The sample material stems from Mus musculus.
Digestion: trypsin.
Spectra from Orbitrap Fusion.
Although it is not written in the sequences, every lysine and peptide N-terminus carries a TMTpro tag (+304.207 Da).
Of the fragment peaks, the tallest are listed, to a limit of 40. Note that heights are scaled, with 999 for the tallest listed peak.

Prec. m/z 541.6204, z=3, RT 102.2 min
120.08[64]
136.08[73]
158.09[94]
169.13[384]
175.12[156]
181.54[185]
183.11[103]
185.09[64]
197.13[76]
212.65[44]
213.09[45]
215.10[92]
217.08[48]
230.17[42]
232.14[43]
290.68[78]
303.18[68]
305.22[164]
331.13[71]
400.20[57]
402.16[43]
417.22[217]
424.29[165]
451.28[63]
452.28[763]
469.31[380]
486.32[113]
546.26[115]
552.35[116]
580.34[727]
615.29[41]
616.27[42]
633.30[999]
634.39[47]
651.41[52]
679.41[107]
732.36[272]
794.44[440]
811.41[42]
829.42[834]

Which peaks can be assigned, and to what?
175.12  y1
232.14  y2
303.18  y3
417.22  y4
546.26  y5
633.30  y6
732.36  y7
829.42  y8
452.28  b1
580.34  b2
679.41  b3
794.44  b4
158.09  y1-NH3
400.20  y4-NH3
615.29  y6-H2O
616.27  y6-NH3
811.41  y8-H2O
424.29  a1
552.35  a2
651.41  a3
169.13  PV-CO internal
185.09  DP-CO internal
197.13  PV internal
213.09  DP internal
215.10  VD internal
217.08  SE internal
331.13  SEN internal
402.16  SENA internal
120.08  Imm-F
305.22  whole tag

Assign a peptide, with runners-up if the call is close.
FQVDPVSENAGR
Reliability: 99%

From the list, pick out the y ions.
y1, y2, y3, y4, y5, y6, y7 and y8.

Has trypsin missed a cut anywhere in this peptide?
None present.

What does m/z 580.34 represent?
m/z 580.34, ion b2, the first 2 residues (FQ), charge 1+.

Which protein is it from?
Solute carrier family 12 member 2 (Slc12a2, P55012), residues 78 to 89.